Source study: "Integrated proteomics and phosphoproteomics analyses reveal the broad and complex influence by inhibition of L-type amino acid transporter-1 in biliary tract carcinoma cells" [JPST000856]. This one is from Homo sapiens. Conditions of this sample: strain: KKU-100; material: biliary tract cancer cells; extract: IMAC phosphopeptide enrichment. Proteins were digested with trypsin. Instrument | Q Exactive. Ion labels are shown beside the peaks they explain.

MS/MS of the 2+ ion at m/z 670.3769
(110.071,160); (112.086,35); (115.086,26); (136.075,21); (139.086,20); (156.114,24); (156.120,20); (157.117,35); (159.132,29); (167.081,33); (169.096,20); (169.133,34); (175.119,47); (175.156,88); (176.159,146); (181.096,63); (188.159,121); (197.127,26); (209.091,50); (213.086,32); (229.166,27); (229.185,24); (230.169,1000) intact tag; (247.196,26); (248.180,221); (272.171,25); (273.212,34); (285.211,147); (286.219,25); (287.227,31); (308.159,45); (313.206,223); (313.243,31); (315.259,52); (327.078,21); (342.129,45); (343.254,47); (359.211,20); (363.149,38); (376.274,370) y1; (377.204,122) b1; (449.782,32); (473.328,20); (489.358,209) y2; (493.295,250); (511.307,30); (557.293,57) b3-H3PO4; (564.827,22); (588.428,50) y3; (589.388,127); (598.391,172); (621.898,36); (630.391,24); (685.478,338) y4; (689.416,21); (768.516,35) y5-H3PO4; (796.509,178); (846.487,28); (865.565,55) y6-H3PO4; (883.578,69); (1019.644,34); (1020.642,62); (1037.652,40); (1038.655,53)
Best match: (tmt)-M(ox)PT(ph)PVIK(tmt) [0.99]
PTMs: a TMT 6/10/11-plex tag on the N-terminus, oxidation on M1, phosphorylation on T3 and a TMT 6/10/11-plex tag on K7; Molecular formula: C52[13C]8H105N10[15N]2O17PS; Theoretical neutral mass: 1338.7388 Da; Error: +0.3 ppm; Share of listed intensity explained: 40%; Cleavages seen: 5 of 6; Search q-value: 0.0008; Protein's organism: Homo sapiens; Stretches of unproven order: P2-T3